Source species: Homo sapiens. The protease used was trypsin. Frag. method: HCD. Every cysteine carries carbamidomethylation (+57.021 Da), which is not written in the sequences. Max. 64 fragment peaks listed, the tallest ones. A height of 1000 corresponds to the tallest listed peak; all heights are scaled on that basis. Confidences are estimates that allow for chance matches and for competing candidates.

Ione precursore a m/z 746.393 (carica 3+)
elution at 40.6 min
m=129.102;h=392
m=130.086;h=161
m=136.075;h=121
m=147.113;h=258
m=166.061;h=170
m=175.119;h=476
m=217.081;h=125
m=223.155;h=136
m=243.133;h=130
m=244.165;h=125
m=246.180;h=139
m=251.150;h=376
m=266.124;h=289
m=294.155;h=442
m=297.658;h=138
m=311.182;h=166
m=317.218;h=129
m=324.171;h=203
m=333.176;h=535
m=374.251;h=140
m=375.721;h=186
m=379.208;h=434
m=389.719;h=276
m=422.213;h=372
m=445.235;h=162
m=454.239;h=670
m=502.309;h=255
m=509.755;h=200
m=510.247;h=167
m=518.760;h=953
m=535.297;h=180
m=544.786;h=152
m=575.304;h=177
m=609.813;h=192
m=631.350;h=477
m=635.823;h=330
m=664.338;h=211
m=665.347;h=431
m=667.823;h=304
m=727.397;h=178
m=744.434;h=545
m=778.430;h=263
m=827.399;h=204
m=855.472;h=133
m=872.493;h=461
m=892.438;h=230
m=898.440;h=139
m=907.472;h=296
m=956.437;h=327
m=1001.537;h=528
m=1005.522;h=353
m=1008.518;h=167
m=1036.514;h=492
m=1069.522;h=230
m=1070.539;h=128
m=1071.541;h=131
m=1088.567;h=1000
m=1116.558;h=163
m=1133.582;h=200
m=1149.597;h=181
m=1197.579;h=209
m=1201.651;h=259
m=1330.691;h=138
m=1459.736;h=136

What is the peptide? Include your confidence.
{"QRHATALEELSEQLEQAKR": "near certain"}

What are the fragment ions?
y1 175.119, internal-SE 217.081, internal-LE 243.133, b5(2+) 297.658, b6-H2O(2+) 324.171, b6(2+) 333.176, y3 374.251, b7(2+) 389.719, b8-H2O(2+) 445.235, b8(2+) 454.239, y4 502.309, b9-H2O(2+) 509.755, b9-NH3(2+) 510.247, b9(2+) 518.760, y9(2+) 544.786, b10(2+) 575.304, b11-H2O(2+) 609.813, y5 631.350, b6 665.347, y6 744.434, b7 778.430, y7-NH3 855.472, y7 872.493, b8 907.472, y8 1001.537, a9 1008.518, b9 1036.514, y9-NH3 1071.541, y9 1088.567, b10 1149.597, y10 1201.651, y11 1330.691, y12 1459.736

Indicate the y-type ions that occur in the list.
y1, y3, y4, y5, y6, y7, y8, y9, y10, y11 and y12.

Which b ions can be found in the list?
b5, b6, b7, b8, b9 and b10.

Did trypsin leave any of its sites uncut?
The count is 2, after R2 and K18.

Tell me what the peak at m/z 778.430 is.
The m/z 778.430 peak is b7, meaning the first 7 residues (QRHATAL), charge 1+.